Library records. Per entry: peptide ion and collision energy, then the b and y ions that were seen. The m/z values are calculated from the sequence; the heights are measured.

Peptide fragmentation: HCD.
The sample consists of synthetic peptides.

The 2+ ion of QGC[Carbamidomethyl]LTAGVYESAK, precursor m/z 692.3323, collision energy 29
    925.463 / 100 = y9
    824.415 / 83 = y8
    753.378 / 80 = y7
    597.288 / 40 = y5
    1038.547 / 37 = y10
    346.118 / 33 = b3
    305.182 / 29 = y3
    147.113 / 18 = y1
    434.225 / 18 = y4
    186.087 / 15 = b2
    1198.577 / 15 = y11
    1255.599 / 12 = y12
    696.356 / 12 = y6
    218.150 / 9 = y2
    459.202 / 2 = b4

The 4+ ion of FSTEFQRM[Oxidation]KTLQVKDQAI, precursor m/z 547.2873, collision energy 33
    680.358 / 100 = y17^3
    132.102 / 79 = y1
    651.347 / 59 = y16^3
    235.108 / 47 = b2
    203.139 / 28 = y2
    574.320 / 24 = y5
    673.388 / 21 = y6
    801.446 / 17 = y7
    861.472 / 16 = y14^2
    574.650 / 12 = y14^3
    914.531 / 11 = y8
    619.317 / 10 = b15^3
    617.665 / 10 = y15^3
    1015.578 / 8 = y9
    806.911 / 8 = b13^2
    787.938 / 7 = y13^2
    925.993 / 7 = y15^2
    757.377 / 6 = b12^2
    580.975 / 4 = b14^3
    465.198 / 3 = b4
    331.198 / 2 = y3

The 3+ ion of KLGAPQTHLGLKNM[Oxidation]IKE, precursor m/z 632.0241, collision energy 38
    276.155 / 100 = y2
    762.914 / 44 = y13^2
    948.518 / 33 = y8
    242.186 / 32 = b2
    148.060 / 30 = y1
    417.235 / 30 = b8^2
    696.404 / 25 = b7
    370.245 / 23 = b4
    826.943 / 22 = y15^2
    833.463 / 19 = b8
    650.318 / 18 = y5
    883.485 / 16 = y16^2
    778.413 / 15 = y6
    1061.602 / 14 = y9
    389.239 / 13 = y3
    753.417 / 12 = b14^2
    679.899 / 10 = b13^2
    1198.661 / 9 = y10
    1116.652 / 9 = b11
    595.356 / 9 = b6
    809.958 / 9 = b15^2
    502.288 / 8 = b10^2
    1003.568 / 8 = b10
    473.777 / 7 = b9^2
    299.208 / 7 = b3
    798.432 / 6 = y14^2
    558.830 / 6 = b11^2
    531.305 / 6 = y9^2
    536.275 / 5 = y4
    599.834 / 5 = y10^2
    946.547 / 4 = b9

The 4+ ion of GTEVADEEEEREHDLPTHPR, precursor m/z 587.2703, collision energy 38
    607.331 / 100 = y5
    720.415 / 52 = y6
    980.443 / 45 = y16^2
    944.925 / 33 = y15^2
    822.890 / 29 = y13^2
    159.076 / 27 = b2
    272.172 / 25 = y2
    304.169 / 24 = y5^2
    887.411 / 23 = y14^2
    510.278 / 19 = y4
    758.369 / 18 = y12^2
    693.847 / 16 = y11^2
    835.442 / 15 = y7
    653.965 / 15 = y16^3
    409.231 / 13 = y3
    175.119 / 13 = y1
    288.119 / 11 = b3
    629.326 / 8 = y10^2
    630.286 / 7 = y15^3
    360.711 / 7 = y6^2
    387.187 / 4 = b4
    870.371 / 4 = b15^2
    486.754 / 3 = y8^2
    686.987 / 3 = y17^3
    1101.544 / 3 = y9
    591.943 / 3 = y14^3
    205.119 / 3 = y3^2

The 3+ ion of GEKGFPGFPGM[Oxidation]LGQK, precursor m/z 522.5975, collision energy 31
    373.697 / 100 = y7^2
    746.387 / 73 = y7
    673.330 / 48 = b7
    649.334 / 20 = y6
    820.399 / 20 = b8
    519.256 / 11 = b5
    147.113 / 7 = y1
    616.309 / 7 = b6
    332.193 / 6 = y3
    445.277 / 5 = y4
    592.312 / 4 = y5
    337.169 / 4 = b7^2
    447.231 / 4 = y8^2
    410.703 / 3 = b8^2
    308.658 / 3 = b6^2
    950.476 / 2 = y9
    315.166 / 2 = b3
    275.171 / 2 = y2
    187.071 / 1 = b2
    524.268 / 1 = y10^2
    690.361 / 1 = y13^2
    372.188 / 1 = b4
    459.229 / 1 = b9^2

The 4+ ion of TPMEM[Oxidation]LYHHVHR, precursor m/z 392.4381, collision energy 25
    489.232 / 100 = y11^3
    343.186 / 74 = y5^2
    424.717 / 57 = y6^2
    619.298 / 48 = y9^2
    548.305 / 44 = y4
    481.259 / 29 = y7^2
    554.777 / 28 = y8^2
    274.656 / 27 = y4^2
    684.819 / 24 = y10^2
    175.119 / 23 = y1
    456.882 / 22 = y10^3
    312.178 / 21 = y2
    411.246 / 21 = y3
    459.191 / 15 = b4
    685.364 / 9 = y5
    199.108 / 9 = b2
    206.127 / 7 = y3^2
    606.226 / 6 = b5
    283.481 / 5 = y6^3
    330.148 / 5 = b3
    719.310 / 3 = b6